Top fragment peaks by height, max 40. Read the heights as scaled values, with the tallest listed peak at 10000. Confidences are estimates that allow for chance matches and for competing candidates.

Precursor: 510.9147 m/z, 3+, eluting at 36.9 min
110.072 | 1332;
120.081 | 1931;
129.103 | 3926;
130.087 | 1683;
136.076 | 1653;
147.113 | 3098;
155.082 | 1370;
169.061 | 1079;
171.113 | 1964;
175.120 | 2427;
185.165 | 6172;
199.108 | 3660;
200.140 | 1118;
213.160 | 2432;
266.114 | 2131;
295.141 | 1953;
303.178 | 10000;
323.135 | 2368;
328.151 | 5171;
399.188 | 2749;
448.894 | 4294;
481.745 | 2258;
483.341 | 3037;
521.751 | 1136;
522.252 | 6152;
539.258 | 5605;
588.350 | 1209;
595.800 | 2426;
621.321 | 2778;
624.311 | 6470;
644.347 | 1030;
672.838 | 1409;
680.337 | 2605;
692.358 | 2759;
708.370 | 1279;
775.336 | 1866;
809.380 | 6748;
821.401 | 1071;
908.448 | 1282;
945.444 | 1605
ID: EGPGLDQYRPDQR
P(correct): 0.99
Mods: none | Molecular formula: C64H99N21O23 | Precursor error: +0.0 ppm | Intensity explained: 37% | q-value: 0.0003 | Protein: Zeta-carotene desaturase, chloroplastic/chromoplastic (ZDS, D8LJ40) | Protein positions: 534-546 | Species: Ectocarpus siliculosus | Measured neutral mass: 1529.722 Da | Order not shown by the fragments: E1-G2, Q7-D11
Ions assigned:
110.072 | 1332 [?];
120.081 | 1931 [?];
129.103 | 3926 [?];
130.087 | 1683 [?];
136.076 | 1653 [imm. Y];
147.113 | 3098 [?];
155.082 | 1370 [?];
169.061 | 1079 [b2-H2O];
171.113 | 1964 [?];
175.120 | 2427 [y1];
185.165 | 6172 [?];
199.108 | 3660 [?];
200.140 | 1118 [?];
213.160 | 2432 [?];
266.114 | 2131 [b3-H2O];
295.141 | 1953 [?];
303.178 | 10000 [y2];
323.135 | 2368 [b4-H2O];
328.151 | 5171 [?];
399.188 | 2749 [?];
448.894 | 4294 [y11^3+];
481.745 | 2258 [y7^2+];
483.341 | 3037 [?];
521.751 | 1136 [?];
522.252 | 6152 [?];
539.258 | 5605 [y8^2+];
588.350 | 1209 [?];
595.800 | 2426 [y9^2+];
621.321 | 2778 [?];
624.311 | 6470 [y10^2+];
644.347 | 1030 [?];
672.838 | 1409 [y11^2+];
680.337 | 2605 [?];
692.358 | 2759 [?];
708.370 | 1279 [?];
775.336 | 1866 [?];
809.380 | 6748 [?];
821.401 | 1071 [?];
908.448 | 1282 [?];
945.444 | 1605 [?]

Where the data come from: This one is from Ectocarpus siliculosus. Conditions of this sample: strain: Ec32; material: histones from isolated nuclei; extract: acid-extracted histones, SDS-PAGE gel band, protease digest. Digestion protease: trypsin. Acquisition details: instrument Q Exactive HF-X, fragmentation HCD.